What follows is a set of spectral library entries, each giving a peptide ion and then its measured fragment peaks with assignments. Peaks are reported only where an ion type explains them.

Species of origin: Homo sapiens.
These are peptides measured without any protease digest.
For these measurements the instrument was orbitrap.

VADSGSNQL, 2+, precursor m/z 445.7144
1) 72.0816; 999 <imm. V>
2) 84.0451; 281 <imm. Q-NH3>
3) 86.0972; 594 <imm. L/I>
4) 87.0560; 133 <imm. N>
5) 101.0715; 147 <imm. Q>
6) 132.1023; 370 <y1+>
7) 143.1183; 588 <a2+>
8) 171.1131; 553 <b2+>
9) 242.1503; 174 <y2-H2O+>
10) 243.1336; 257 <y2-NH3+>
11) 346.1361; 54 <internal-SGSN>
12) 357.1773; 70 <y3-NH3+>
13) 430.1935; 74 <b5+>
14) 499.2145; 58 <b6-H2O+>
15) 517.2261; 80 <b6+>
Probability: 99%

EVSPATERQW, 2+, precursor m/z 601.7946
1) 84.0451; 33 <imm. E-H2O>
2) 102.0556; 41 <a1+>
3) 141.1026; 42 <internal-PA-CO>
4) 157.0976; 58 <internal-SP-CO>
5) 169.0976; 39 <internal-PA>
6) 185.0927; 52 <internal-SP>
7) 201.1238; 224 <a2+>
8) 211.1079; 47 <b2-H2O+>
9) 229.1189; 101 <b2+>
10) 231.0977; 45 <internal-TE>
11) 298.1405; 77 <b3-H2O+>
12) 478.7310; 20 <y8-H2O++>
13) 489.2575; 44 <y3+>
14) 618.3009; 83 <y4+>
15) 719.3476; 306 <y5+>
16) 790.3844; 265 <y6+>
17) 869.4235; 117 <y7-H2O+>
18) 887.4377; 999 <y7+>
19) 974.4679; 525 <y8+>
20) 981.4695; 18 <b9-NH3+>
Probability: 99%

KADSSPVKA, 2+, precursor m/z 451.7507
1) 70.0658; 655 <imm. P>
2) 72.0815; 43 <imm. V>
3) 84.0813; 999 <imm. K-NH3>
4) 101.1078; 56 <a1+>
5) 200.1395; 36 <b2+>
6) 201.1234; 62 <y2-NH3+>
7) 218.1498; 490 <y2+>
8) 315.1660; 38 <b3+>
9) 414.2711; 77 <y4+>
10) 443.2368; 129 <p-NH3++>
11) 471.2189; 73 <b5-H2O+>
12) 489.2302; 159 <b5+>
13) 667.3431; 51 <b7-H2O+>
14) 668.3252; 34 <b7-NH3+>
15) 685.3497; 367 <b7+>
16) 703.3641; 65 <y7+>
17) 774.3950; 109 <y8+>
Probability: 99%

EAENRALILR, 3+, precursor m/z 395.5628
1) 112.0869; 160 <imm. R-NH3>
2) 158.0924; 244 <y1-NH3+>
3) 173.0920; 208 <a2+>
4) 175.1189; 999 <y1+>
5) 183.0763; 241 <b2-H2O+>
6) 271.1515; 469 <internal-NR>
7) 271.1767; 213 <y2-NH3+>
8) 288.2032; 598 <y2+>
9) 291.6353; 156 <b5-H2O++>
10) 371.2578; 141 <y6++>
11) 401.2870; 856 <y3+>
12) 514.3704; 328 <y4+>
13) 582.2616; 590 <b5-H2O+>
14) 585.4080; 297 <y5+>
15) 653.2989; 276 <b6-H2O+>
16) 855.5515; 978 <y7+>
17) 966.5827; 511 <y8-H2O+>
18) 984.5941; 773 <y8+>
19) 1055.6312; 547 <y9+>
Probability: 99%